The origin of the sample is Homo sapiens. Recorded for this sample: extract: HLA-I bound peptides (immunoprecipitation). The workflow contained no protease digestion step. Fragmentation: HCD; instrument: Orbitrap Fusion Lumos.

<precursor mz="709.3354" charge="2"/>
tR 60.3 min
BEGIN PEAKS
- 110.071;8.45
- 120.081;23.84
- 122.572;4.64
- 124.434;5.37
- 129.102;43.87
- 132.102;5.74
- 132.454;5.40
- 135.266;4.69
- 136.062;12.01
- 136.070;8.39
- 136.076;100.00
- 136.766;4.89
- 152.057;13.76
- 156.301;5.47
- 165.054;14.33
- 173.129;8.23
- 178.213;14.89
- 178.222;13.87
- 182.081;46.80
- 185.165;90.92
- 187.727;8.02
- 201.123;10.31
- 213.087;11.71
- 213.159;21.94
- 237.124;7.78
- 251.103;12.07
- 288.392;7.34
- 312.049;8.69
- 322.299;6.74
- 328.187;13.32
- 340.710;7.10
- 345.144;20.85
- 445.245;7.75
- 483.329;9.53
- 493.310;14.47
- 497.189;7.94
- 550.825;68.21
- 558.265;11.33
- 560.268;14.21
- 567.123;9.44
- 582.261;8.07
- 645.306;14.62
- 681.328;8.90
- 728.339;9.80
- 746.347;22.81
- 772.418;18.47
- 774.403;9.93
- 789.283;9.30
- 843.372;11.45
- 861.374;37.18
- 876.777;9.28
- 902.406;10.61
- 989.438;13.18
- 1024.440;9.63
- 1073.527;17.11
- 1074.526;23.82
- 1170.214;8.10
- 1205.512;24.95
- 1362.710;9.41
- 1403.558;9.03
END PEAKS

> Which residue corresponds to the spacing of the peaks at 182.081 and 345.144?
A difference of 163.063 is observed; it matches tyrosine (Y), residue mass 163.063.

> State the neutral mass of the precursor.
1416.656 Da, obtained as 2 × (m/z − 1.00728).

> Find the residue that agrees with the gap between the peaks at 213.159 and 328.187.
It works out to 115.028, which fits aspartate (D) (residue mass 115.027).

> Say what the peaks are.
182.081 y1 +Y | 345.144 y2 +Y | 902.406 y6 | 989.438 y7 +S | 1205.512 y9 +DT | 213.159 b2 +LV | 328.187 b3 +D | 772.418 b7 | 1073.527 b9 +WD | 185.165 a2 | 558.265 KQWD internal | 136.076 immonium Y

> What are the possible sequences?
LVDTSKQWDYY (very strong, 99%)

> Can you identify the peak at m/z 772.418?
What appears at m/z 772.418 is b7, namely the first 7 residues (LVDTSKQ), charge 1+.

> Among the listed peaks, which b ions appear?
b2, b3, b7 and b9.

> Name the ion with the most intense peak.
Assignment for m/z 136.076: immonium Y, i.e. the immonium ion of tyrosine.

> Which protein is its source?
Pre-mRNA 3'-end-processing factor FIP1 (FIP1L1, Q6UN15), residues 444 to 454.